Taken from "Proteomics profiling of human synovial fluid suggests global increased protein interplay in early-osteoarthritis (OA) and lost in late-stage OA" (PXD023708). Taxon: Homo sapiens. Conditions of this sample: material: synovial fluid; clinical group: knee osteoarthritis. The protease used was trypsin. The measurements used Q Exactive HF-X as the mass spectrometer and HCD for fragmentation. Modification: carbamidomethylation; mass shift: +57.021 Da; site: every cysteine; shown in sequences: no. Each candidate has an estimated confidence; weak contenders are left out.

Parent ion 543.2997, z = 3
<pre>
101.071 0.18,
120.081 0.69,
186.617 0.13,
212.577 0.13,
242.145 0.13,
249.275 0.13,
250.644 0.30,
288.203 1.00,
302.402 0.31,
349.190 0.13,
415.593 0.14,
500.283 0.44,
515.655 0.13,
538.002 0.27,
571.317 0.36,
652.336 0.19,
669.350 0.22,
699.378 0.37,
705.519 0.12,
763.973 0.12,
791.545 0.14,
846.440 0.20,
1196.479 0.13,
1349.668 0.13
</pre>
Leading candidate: QLGLQELFQAPDLR
Confidence in the match: 90%
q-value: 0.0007
Protein match: Alpha-2-antiplasmin (SERPINF2, P08697)
Position in protein: 353-366
Organism: Homo sapiens
Peptide ends: one end was not made by the enzyme
Residues whose order the peaks leave open: Q1-E6, P11-D12, L13-R14
Matched peaks: a1 at 101.071; imm. F at 120.081; y4^2+ at 250.644; y2 at 288.203; y4 at 500.283; y5 at 571.317; b6-NH3 at 652.336; b6 at 669.350; y6 at 699.378; y7 at 846.440